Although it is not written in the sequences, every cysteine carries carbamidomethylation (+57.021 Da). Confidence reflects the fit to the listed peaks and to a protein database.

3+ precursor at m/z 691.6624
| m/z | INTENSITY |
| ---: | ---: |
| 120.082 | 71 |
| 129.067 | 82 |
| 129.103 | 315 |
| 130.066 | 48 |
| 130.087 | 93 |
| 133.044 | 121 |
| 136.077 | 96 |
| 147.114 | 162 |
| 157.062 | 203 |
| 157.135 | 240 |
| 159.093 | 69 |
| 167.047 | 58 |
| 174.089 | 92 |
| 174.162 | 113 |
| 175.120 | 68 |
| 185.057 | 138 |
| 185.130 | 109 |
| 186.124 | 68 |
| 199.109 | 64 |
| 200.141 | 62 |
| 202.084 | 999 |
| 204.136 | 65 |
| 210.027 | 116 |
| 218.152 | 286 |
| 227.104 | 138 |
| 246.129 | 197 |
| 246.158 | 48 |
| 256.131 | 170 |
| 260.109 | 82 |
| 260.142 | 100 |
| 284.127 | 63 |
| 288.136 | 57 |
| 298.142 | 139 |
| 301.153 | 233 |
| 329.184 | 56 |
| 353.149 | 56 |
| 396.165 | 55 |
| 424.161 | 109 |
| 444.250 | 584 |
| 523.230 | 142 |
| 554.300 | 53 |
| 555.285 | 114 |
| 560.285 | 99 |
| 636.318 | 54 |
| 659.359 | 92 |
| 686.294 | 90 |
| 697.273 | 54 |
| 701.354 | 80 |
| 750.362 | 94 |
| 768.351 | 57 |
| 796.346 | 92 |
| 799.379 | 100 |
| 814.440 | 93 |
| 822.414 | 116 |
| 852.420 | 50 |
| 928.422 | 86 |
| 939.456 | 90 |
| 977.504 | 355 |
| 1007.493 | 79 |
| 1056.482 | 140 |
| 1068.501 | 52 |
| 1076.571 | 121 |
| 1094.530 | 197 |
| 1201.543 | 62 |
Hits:
1. SNVCIN[Deamidated]GNHVYLEQPEAK 85%
2. SNVCINGN[Deamidated]HVYLEQPEAK 10%
The peaks do not settle the modification site.
Elemental formula: C88H137N25O31S
Calculated monoisotopic mass: 2071.9633 Da
Precursor error: +1.0 ppm
Neutral mass: 2071.965 Da
Order not shown by the fragments: S1-N2, C4-I5, N6-H9, E13-Q14, P15-E16
Fragment ions, taking the likeliest candidate:
129.10: y1-H2O
130.09: y1-NH3
133.04: immonium C(cam)
136.08: immonium Y
147.11: y1
174.09: a2
185.06: b2-NH3
199.11: internal PE-CO
200.14: y2-H2O
202.08: b2
218.15: y2
227.10: internal PE
260.11: internal VC
284.13: b3-NH3
298.14: internal PEA
301.15: b3
329.18: y3-H2O
424.16: internal N[Deamidated]GNH
444.25: y4
554.30: y5-H2O
555.29: y5-NH3
701.35: y6
750.36: y13++
814.44: y7
928.42: b16++
977.50: y8
1076.57: y9

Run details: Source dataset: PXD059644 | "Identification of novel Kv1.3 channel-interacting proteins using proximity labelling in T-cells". Sampled organism(s): Homo sapiens. Proximity-labelling proteomics to find proteins interacting with the Kv1.3 potassium channel in Jurkat T cells. TurboID was fused to the N or C terminus of Kv1.3, or to a C-terminal fusion lacking the PDZ-binding motif, and stably expressed. Biotinylated proteins (streptavidin pull-down) and whole-cell proteomes were compared with untransduced control cells (n=3 per group). Protease for the digest: trypsin. Tandem mass spectra were obtained on Q Exactive. Where isotope peaks gave a fragment's charge, it was converted to its singly charged m/z.